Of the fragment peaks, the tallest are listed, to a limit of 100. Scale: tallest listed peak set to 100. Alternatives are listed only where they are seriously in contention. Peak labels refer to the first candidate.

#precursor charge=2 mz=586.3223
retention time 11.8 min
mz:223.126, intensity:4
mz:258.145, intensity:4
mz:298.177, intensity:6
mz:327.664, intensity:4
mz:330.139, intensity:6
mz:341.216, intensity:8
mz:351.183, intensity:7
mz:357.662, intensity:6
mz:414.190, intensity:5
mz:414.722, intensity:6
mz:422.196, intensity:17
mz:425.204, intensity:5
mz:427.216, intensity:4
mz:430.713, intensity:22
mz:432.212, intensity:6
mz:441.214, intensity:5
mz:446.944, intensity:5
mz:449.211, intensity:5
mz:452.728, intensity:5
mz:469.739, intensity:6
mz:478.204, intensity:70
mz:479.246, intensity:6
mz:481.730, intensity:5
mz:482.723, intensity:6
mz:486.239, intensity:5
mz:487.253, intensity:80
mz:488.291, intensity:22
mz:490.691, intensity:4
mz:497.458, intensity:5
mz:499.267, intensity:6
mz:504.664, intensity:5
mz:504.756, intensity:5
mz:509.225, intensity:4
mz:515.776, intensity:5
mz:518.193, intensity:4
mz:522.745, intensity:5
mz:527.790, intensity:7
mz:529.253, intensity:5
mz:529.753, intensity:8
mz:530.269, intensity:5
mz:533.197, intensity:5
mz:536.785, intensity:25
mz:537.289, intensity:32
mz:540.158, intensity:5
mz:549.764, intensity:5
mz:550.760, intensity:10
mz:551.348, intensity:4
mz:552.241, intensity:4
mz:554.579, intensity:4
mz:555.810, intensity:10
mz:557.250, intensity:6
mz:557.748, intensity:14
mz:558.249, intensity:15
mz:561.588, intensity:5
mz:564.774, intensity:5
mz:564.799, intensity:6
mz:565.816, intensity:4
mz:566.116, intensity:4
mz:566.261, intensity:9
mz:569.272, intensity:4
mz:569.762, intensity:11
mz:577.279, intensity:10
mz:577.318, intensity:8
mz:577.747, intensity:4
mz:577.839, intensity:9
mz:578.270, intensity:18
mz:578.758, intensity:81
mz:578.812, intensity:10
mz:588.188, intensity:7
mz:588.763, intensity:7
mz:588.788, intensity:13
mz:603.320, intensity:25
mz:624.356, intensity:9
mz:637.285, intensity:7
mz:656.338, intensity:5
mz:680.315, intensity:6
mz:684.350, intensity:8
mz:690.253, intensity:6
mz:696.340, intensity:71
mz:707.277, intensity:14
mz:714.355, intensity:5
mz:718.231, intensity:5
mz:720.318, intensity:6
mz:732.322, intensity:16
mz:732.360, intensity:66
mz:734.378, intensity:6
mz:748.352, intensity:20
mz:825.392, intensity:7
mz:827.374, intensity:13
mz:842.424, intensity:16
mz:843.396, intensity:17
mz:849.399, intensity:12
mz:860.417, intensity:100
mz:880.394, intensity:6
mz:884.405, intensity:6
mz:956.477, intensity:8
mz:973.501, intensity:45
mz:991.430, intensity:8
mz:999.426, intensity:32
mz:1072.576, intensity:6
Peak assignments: 341.22 is int(VIQ); 422.20 is y7-NH3++; 430.71 is y7++; 487.25 is y8++; 488.29 is y4; 504.76 is b9-NH3++; 527.79 is y9-H2O++; 536.79 is y9++; 537.29 is y9++ iso1; 577.32 is precursor-H2O++; 603.32 is y5; 684.35 is b6; 714.36 is y6-H2O; 732.36 is y6; 843.40 is y7-NH3; 860.42 is y7; 956.48 is y8-NH3; 973.50 is y8; 1072.58 is y9
Proposed peptide: VVIQEDGQRK (very high, 99%)
Modified residues: none | Precursor error: -4.8 ppm | Precursor neutral mass: 1170.630 Da | Order taken from the database: G7-K10

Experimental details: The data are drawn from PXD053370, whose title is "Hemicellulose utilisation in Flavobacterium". This sample is of Flavobacterium sp. F52 origin. Whole-cell proteomics of Flavobacterium strains grown on xyloglucan versus glucose as sole carbon source to identify the machinery for xyloglucan utilisation. Triplicate cultures were compared by label-free quantification, revealing an induced polysaccharide utilisation locus (XyGUL). Recorded for this sample: material: whole cells; medium: minimal A medium with glucose. enzyme=trypsin. For these measurements the instrument was Orbitrap Fusion.